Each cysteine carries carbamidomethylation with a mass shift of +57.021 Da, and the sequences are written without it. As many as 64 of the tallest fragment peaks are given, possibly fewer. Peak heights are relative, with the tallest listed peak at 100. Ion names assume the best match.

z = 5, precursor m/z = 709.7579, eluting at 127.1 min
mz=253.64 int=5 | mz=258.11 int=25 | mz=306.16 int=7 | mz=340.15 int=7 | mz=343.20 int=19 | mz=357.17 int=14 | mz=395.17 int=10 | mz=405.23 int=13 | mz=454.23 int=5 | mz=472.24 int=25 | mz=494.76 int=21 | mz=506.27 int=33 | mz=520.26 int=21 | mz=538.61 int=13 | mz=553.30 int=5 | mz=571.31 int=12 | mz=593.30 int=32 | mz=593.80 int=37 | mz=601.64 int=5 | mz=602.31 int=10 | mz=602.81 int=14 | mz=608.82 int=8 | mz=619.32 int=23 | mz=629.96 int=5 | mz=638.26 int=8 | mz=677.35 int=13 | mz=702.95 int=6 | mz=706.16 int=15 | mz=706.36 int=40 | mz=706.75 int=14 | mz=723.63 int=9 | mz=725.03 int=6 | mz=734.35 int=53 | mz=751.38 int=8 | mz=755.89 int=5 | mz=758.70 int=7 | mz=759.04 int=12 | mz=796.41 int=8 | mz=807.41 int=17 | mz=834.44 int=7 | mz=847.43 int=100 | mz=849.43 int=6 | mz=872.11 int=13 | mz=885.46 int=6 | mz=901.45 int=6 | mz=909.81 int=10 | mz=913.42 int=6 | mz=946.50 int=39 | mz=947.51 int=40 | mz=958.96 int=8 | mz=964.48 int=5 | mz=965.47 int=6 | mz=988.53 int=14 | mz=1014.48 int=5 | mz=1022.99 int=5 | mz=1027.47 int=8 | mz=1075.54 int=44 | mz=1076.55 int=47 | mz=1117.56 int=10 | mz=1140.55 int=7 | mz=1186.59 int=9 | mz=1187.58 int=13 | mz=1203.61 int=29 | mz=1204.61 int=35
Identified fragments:
  506.27 y4
  253.64 y4++
  988.53 y8
  494.76 y8++
  1117.56 y9
  608.82 y10++
  677.35 y11++
  807.41 y13++
  538.61 y13+++
  901.45 y15++
  958.96 y16++
  1022.99 y17++
  725.03 y18+++
  758.70 y19+++
  796.41 y20+++
  872.11 y22+++
  909.81 y23+++
  849.43 y14-NH3++
  1014.48 y17-NH3++
  395.17 b3-NH3
  638.26 b5-NH3
  913.42 b7-H2O
  1027.47 b8-H2O
  1140.55 b9-H2O
  706.16 prec-H2O^5
  706.36 prec-NH3^5
  454.23 VEPQ internal
  759.04 y19+++ 13C
Match: QPWNEYINLLTKQDSTPYHVEPQEKPAYR
Reliability: 0.99
Molecular formula: C161H238N42O49 | Mass error: +3.1 ppm | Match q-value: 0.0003
Probably co-isolated: TLQEVLDVDVMR/2 at m/z 709.37, with y2 306.16, b3 343.20, y3 405.23, b4 472.24, y4 520.26, b5 571.31, y5 619.32, y6 734.35, y7 847.43, y8 946.50, y9 1075.54

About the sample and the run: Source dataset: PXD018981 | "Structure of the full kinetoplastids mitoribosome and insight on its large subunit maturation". Species in the dataset: Leishmania tarentolae and Trypanosoma cruzi cruzi. Digested with trypsin. The mass spectrometer used for acquisition was Q Exactive.